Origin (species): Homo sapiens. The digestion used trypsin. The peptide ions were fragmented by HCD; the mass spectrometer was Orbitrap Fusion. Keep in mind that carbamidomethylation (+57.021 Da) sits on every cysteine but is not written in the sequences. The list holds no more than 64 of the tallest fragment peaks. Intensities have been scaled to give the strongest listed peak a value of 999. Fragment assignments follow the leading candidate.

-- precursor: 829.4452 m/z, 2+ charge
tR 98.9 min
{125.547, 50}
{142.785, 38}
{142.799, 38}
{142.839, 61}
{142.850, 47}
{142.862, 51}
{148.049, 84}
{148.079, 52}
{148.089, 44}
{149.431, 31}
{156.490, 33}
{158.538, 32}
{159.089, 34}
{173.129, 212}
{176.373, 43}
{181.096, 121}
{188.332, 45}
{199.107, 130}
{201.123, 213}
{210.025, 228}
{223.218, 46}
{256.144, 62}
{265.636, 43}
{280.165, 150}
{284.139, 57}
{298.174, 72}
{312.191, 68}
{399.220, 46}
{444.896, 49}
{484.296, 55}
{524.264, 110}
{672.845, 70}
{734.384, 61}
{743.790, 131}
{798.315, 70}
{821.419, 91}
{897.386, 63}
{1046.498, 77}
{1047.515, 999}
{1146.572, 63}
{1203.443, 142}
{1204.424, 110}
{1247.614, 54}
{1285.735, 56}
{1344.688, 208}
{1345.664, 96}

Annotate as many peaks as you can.
734.384	y6
821.419	y7 +S
1047.515	y9 +PE
524.264	y9^2
1146.572	y10 +V
1247.614	y11 +T
1344.688	y12 +P
672.845	y12^2
201.123	b2 +TV
173.129	a2
181.096	int. PT-H2O
199.107	int. PT
280.165	int. PTV-H2O
298.174	int. PTV
312.191	int. LPT

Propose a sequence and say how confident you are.
1. TVLPTVPESPEEEVK[Label:2H(4)] - secure, 99%

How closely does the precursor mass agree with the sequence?
Using the theoretical m/z of 829.4453, one obtains an error of -0.1 ppm.